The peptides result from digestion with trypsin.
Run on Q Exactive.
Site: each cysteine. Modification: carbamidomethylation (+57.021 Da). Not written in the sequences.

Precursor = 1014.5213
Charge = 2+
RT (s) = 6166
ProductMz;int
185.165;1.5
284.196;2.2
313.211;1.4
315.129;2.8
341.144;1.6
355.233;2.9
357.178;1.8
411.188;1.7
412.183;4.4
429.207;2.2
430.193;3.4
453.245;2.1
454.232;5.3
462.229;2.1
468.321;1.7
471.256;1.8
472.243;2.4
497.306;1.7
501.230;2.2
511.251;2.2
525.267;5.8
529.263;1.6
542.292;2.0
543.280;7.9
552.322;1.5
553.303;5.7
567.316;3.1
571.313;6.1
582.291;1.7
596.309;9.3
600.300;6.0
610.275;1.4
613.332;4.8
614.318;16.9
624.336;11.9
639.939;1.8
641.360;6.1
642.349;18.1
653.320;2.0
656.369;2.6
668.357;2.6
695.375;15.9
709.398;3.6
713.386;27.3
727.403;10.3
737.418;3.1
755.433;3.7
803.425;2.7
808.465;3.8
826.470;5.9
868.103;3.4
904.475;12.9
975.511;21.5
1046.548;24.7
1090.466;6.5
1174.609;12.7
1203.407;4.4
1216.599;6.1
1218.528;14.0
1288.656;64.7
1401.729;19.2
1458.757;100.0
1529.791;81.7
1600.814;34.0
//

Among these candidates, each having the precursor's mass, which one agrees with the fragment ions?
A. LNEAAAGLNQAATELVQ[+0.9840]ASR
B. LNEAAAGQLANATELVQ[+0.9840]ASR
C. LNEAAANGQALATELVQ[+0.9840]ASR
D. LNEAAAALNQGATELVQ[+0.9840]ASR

The answer is A.

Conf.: fairly high
Matched peaks:
NEA internal: 315.129
b3: 357.178
b4-17: 411.188
y4: 462.229
y6-18: 656.369
y7: 803.425
y8: 904.475
y9: 975.511
y10: 1046.548
y11: 1174.609
y12: 1288.656
y13: 1401.729
y14: 1458.757
y15: 1529.791
y16: 1600.814